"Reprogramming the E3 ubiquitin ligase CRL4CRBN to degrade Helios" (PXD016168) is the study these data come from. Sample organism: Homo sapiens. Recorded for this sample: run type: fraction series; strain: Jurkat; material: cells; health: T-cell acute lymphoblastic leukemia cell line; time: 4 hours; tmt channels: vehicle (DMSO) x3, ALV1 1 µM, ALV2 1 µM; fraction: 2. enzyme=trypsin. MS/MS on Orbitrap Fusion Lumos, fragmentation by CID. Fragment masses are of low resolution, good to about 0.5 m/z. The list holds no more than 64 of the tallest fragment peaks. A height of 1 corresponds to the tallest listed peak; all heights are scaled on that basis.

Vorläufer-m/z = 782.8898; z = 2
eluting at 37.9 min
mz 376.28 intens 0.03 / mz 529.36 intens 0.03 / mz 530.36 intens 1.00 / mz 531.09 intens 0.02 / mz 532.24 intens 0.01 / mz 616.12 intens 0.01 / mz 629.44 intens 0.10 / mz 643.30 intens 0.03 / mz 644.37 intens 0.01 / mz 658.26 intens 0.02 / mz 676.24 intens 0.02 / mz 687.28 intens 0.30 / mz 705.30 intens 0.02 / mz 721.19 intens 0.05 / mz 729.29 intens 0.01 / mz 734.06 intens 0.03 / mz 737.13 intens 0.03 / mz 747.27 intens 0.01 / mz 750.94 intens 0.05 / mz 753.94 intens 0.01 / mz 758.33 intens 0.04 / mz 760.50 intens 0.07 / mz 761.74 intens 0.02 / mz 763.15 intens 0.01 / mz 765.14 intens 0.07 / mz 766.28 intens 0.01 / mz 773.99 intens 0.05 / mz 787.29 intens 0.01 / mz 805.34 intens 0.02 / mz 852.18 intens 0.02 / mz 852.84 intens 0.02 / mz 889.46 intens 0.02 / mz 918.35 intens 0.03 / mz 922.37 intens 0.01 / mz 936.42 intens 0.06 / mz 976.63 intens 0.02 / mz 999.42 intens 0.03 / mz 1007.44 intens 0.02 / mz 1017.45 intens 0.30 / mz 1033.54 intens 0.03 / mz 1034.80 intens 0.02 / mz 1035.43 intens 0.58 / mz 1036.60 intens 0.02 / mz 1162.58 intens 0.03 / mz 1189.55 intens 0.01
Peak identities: y3 = 530.36 | b10 = 1035.43 | b10-H2O = 1017.45 | y4 = 629.44 | y5 = 760.50 | b9 = 936.42 | prec-H2O++ = 773.99 | b9-H2O = 918.35 | y8 = 1033.54 | y1 = 376.28 | y9 = 1162.58 | y6 = 889.46 | b8 = 805.34 | b10 iso1 = 1036.60 | b7 = 676.24 | b12 = 1189.55
Top candidate: DTSVEGSEMVPGK(tmt), 0.99
Modified residues: a TMT 6/10/11-plex tag on K13
Mass error: -0.2 ppm
Explained intensity: 71%
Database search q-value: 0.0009
Protein: Regulator of chromosome condensation (RCC1, P18754)
Position in protein: 102-114
Measured neutral mass: 1563.765 Da